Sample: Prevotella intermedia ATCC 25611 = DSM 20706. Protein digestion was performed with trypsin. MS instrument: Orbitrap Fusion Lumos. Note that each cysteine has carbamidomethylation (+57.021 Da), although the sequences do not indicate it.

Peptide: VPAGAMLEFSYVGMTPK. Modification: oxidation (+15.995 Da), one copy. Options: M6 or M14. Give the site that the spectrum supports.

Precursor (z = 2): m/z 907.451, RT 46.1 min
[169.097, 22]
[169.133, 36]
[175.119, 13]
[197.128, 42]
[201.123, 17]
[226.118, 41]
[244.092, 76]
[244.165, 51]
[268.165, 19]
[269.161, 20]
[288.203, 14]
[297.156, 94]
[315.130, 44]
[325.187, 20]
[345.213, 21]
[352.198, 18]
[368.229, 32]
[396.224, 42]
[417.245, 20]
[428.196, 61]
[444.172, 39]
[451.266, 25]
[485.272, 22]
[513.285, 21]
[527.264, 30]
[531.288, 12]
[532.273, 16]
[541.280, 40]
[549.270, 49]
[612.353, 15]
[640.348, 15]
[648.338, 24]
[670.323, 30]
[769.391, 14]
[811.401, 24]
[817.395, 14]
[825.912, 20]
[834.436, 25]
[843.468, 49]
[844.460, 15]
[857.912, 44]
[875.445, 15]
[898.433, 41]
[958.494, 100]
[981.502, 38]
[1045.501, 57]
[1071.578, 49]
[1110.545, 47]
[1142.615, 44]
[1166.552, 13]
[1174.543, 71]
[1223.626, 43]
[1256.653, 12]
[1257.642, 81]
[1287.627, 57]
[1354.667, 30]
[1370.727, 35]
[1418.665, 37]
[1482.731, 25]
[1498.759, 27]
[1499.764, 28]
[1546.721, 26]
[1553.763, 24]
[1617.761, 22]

The site is M14, that is, VPAGAMLEFSYVGM[Oxidation]TPK. Checked against y9 at 1045.501, y10 at 1174.543 and y11 at 1287.627: M14 fits, no fit for M6.

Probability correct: 90%
Ion assignments:
y2 244.165
y3 345.213
y5 549.270
y6 648.338
y7 811.401
y8 898.433
y9 1045.501
y10 1174.543
y11 1287.627
y12 1418.665
y14 1546.721
y15 1617.761
y16++ 857.912
b2 197.128
b3 268.165
b4 325.187
b5 396.224
b6 527.264
b7 640.348
b8 769.391
b11 1166.552
y5-CH4SO 485.272
y8-CH4SO 834.436
y9-CH4SO 981.502
y10-CH4SO 1110.545
y11-CH4SO 1223.626
y12-CH4SO 1354.667
y14-CH4SO 1482.731
y15-CH4SO 1553.763
y16-CH4SO++ 825.912
a2 169.133
a5 368.229
a7 612.353
precursor-CH4SO++ 875.445
internal PAG 226.118
internal PAGA 297.156
internal PAGAM 428.196
internal PAGAML 541.280
Probable co-eluting peptide: DQAEIDALNAQINELR (2+, m/z 906.96): y1 175.119, b2 244.092, y2 288.203, b3 315.130, y3 417.245, b4 444.172, y4 531.288, y7 843.468, y11 1256.653